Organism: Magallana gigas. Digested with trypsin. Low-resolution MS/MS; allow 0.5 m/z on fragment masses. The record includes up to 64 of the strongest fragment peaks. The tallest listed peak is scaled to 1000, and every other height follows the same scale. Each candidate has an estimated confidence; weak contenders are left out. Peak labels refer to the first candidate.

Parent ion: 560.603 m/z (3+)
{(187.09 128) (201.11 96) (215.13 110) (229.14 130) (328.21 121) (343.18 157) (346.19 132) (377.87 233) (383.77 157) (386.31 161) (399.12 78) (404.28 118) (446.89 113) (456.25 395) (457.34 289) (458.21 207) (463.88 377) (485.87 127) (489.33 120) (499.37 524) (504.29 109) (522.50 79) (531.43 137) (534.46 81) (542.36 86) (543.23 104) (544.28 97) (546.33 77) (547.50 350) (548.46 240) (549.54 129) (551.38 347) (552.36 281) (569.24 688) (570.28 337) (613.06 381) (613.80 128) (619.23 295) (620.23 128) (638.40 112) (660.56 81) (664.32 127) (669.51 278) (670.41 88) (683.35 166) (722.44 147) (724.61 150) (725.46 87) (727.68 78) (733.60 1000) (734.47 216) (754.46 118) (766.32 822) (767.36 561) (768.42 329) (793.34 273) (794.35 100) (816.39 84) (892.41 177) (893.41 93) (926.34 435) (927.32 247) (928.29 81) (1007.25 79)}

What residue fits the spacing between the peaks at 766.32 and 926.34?
The two peaks differ by 160.02; this matches cysteine (C) with carbamidomethylation, residue mass 160.03.

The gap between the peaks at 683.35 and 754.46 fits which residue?
They sit 71.11 apart, and that matches alanine (A) (residue mass 71.04).

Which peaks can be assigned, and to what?
504.29 -> y4 | 619.23 -> y5 | 766.32 -> y6 | 383.77 -> y6²⁺ | 926.34 -> y7 | 463.88 -> y7²⁺ | 499.37 -> y8²⁺ | 613.06 -> y10²⁺ | 669.51 -> y11²⁺ | 733.60 -> y12²⁺ | 215.13 -> b2 | 343.18 -> b3 | 456.25 -> b4 | 569.24 -> b5 | 683.35 -> b6 | 754.46 -> b7 | 377.87 -> b7²⁺ | 531.43 -> b9²⁺ | 522.50 -> b9-H2O²⁺ | 187.09 -> a2 | 570.28 -> b5 isotope | 620.23 -> y5 isotope | 927.32 -> y7 isotope

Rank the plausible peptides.
DVQLLNAC(+57.02)FDDIEK
P(correct): 99%